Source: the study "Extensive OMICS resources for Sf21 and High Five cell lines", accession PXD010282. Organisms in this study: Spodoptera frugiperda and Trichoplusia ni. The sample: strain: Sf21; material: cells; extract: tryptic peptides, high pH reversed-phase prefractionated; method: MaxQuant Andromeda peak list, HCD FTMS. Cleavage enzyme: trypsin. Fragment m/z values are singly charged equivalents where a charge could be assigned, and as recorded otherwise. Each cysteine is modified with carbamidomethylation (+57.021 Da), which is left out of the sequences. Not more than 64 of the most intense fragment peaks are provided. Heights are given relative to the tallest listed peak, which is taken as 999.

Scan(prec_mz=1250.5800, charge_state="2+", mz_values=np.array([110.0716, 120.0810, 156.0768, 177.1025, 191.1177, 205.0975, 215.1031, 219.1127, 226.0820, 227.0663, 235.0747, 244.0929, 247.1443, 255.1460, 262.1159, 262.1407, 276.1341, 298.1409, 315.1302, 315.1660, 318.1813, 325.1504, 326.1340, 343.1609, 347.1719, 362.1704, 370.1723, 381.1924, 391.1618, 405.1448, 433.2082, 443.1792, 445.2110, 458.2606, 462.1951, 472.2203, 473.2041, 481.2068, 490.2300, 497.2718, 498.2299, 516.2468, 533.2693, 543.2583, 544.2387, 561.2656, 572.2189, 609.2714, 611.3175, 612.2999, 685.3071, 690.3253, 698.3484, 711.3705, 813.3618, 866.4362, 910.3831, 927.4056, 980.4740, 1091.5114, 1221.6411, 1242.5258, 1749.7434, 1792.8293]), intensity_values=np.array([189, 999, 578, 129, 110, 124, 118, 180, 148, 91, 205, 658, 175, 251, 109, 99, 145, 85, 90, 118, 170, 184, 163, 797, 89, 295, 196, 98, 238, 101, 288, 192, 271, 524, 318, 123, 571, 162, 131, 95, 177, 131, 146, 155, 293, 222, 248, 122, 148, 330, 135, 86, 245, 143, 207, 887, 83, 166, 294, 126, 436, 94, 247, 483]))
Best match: QDVFAFPSEEELQNPASLQDVH
Chance of being right: 0.99
Alternatives: nothing close
Modifications: none
Molecular formula: C110H162N28O39
Monoisotopic mass: 2499.1554 Da
Precursor mass error: -4.0 ppm
Backbone bonds with an ion: 13 of 21
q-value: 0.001
Neutral mass: 2499.145 Da
Peptide ends: one end was not made by the enzyme
Order not fixed by the main ion series: Q1-D2, P7-Q13, P15-A16
Peak annotations: imm. F (120.0810); y8 (866.4362); b3 (343.1609); b2 (244.0929); y1 (156.0768); b4-NH3 (473.2041); y16 (1792.8293); int. PASLQD (612.2999); int. DVF (362.1704); y9 (980.4740); b5-NH3 (544.2387); int. DVFA (433.2082); y2 (255.1460); int. PSEEE (572.2189); y6 (698.3484); b5 (561.2656); y3 (370.1723); int. PSEE (443.1792); imm. H (110.0716); b3-H2O (325.1504); int. FA (219.1127); y4 (498.2299); int. VF (247.1443); int. VFA (318.1813); b3-NH3 (326.1340); y4-NH3 (481.2068); b5-H2O (543.2583); b2-H2O (226.0820); y5 (611.3175); a5 (533.2693); int. PSEEEL (685.3071); b4 (490.2300); y10-NH3 (1091.5114); b4-H2O (472.2203); int. DV (215.1031); a3 (315.1660); int. FA-CO (191.1177); int. PASLQ (497.2718); b2-NH3 (227.0663); b6-H2O (690.3253)